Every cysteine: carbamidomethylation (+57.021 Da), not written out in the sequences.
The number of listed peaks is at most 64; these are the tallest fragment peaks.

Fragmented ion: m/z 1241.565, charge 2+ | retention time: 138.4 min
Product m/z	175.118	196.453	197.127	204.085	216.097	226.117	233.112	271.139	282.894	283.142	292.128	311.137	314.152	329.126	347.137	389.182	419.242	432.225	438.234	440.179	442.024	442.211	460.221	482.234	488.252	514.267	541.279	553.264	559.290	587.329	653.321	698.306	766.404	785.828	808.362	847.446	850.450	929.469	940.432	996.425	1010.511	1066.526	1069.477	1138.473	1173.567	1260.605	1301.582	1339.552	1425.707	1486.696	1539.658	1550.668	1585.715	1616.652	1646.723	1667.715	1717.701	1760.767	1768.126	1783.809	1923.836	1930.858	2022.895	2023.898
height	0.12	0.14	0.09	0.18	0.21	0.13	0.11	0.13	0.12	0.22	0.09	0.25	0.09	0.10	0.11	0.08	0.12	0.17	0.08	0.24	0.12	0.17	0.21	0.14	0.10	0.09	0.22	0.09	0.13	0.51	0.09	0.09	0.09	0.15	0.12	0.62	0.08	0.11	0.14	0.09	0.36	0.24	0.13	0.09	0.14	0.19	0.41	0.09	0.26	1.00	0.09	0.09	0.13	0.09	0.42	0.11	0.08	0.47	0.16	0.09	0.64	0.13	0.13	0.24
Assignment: AGSMLVYNCPESYYPYPAMIR [confident, 99%]
Modifications: only the fixed ones
Elemental formula: C112H164N26O32S3
Calculated mass: 2481.1167 Da
Share of listed intensity explained: 54%
Cleavages seen: 14 of 20
Protein: C3/C5 convertase (LOC115594248, A0A671VFB9)
Measured neutral mass: 2481.115 Da
Assignments: 175.118 (y1) | 419.242 (y3) | 587.329 (y5) | 847.446 (y7) | 1010.511 (y8) | 1173.567 (y9) | 1260.605 (y10) | 1486.696 (y12) | 1646.723 (y13) | 1760.767 (y14) | 1923.836 (y15) | 2022.895 (y16) | 216.097 (b3) | 347.137 (b4) | 460.221 (b5) | 559.290 (b6) | 996.425 (b9) | 329.126 (b4-H2O) | 442.211 (b5-H2O) | 541.279 (b6-H2O) | 432.225 (a5) | 389.182 (int(GSML)) | 2023.898 (y16 iso1)

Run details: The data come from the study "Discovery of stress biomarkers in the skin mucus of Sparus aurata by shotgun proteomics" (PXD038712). Organism: Sparus aurata. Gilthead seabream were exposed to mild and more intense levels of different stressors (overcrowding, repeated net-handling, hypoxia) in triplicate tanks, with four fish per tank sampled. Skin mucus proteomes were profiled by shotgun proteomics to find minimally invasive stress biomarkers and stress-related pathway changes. The sample: material: skin mucus; treatment: hypoxia. The digesting enzyme was trypsin. Note that the instrument was Q Exactive.